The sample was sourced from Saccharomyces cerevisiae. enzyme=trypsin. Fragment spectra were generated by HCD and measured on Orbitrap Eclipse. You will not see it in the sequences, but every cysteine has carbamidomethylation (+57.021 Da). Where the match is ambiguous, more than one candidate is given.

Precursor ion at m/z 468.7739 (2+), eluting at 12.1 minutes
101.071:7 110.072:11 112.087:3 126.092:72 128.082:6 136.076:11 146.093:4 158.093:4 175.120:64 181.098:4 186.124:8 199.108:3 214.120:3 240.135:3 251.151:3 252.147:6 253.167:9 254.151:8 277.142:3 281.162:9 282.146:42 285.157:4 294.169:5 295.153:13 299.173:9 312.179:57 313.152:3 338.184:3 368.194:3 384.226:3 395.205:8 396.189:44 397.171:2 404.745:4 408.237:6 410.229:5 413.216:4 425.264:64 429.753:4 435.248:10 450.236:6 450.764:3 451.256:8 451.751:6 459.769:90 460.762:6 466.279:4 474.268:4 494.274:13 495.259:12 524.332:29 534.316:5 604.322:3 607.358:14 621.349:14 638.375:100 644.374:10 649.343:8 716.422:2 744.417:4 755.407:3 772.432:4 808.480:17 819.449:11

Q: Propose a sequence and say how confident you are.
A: QK[+42.0106]NVIHR, 99%

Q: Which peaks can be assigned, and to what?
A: 638.375: y5; 459.769: p-H2O²⁺; 126.092: imm(K(ac)-NH3); 175.120: y1; 425.264: y3; 312.179: y2; 396.189: b3-NH3; 282.146: b2-NH3; 524.332: y4; 808.480: y6; 607.358: b5-H2O; 621.349: y5-NH3; 494.274: b4-H2O; 295.153: y2-NH3; 495.259: b4-NH3; 110.072: imm(H); 281.162: b2-H2O; 299.173: b2; 186.124: NV-CO internal; 395.205: b3-H2O; 101.071: a1; 408.237: y3-NH3; 294.169: y2-H2O; 413.216: b3; 744.417: b6-H2O; 158.093: y1-NH3; 285.157: K[+42.0106]N internal; 404.745: y6²⁺; 214.120: NV internal; 251.151: IH internal; 384.226: K[+42.0106]NV internal; 112.087: imm(R-NH3)

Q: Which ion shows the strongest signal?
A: Ion y5 is the peak at m/z 638.375: the last 5 residues (NVIHR), charge 1+.

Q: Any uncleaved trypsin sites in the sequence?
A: No missed sites.

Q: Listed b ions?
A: b2 and b3.

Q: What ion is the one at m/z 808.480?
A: m/z 808.480: y6, the last 6 residues (KNVIHR), charge 1+.